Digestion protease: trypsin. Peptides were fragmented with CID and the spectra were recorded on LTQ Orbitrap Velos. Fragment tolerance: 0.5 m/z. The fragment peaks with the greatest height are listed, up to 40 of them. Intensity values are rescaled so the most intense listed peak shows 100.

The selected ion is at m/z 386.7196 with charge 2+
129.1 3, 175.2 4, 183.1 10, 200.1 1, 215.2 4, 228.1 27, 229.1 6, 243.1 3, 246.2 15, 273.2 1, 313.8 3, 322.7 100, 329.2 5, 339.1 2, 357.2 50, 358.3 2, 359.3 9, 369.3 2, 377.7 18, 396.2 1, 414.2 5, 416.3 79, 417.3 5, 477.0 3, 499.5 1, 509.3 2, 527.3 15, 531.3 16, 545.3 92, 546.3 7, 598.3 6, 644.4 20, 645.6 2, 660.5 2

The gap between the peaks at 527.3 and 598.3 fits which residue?
A difference of 71.0 is observed; it matches alanine (A), residue mass 71.0.

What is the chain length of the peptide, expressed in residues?
It contains 8 residues.

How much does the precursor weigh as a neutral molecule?
Result 771.425 Da; calc: (m/z − 1.00728) × 2.

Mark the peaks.
y1 +R	175.2
y2 +A	246.2
y3 +I	359.3
y4 +G	416.3
y5 +E	545.3
y6 +V	644.4
y6^2+	322.7
b2 +GA	129.1
b3 +V	228.1
b4 +E	357.2
b5 +G	414.2
b6 +I	527.3
b7 +A	598.3
b4-H2O	339.1
b5-H2O	396.2
b6-H2O	509.3
a3	200.1
a4	329.2
precursor-H2O^2+	377.7
b4 isotope	358.3
y4 isotope	417.3
y5 isotope	546.3
y6 isotope	645.6

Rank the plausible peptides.
GAVEGIAR [99%]

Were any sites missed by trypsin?
Missed cleavages: none.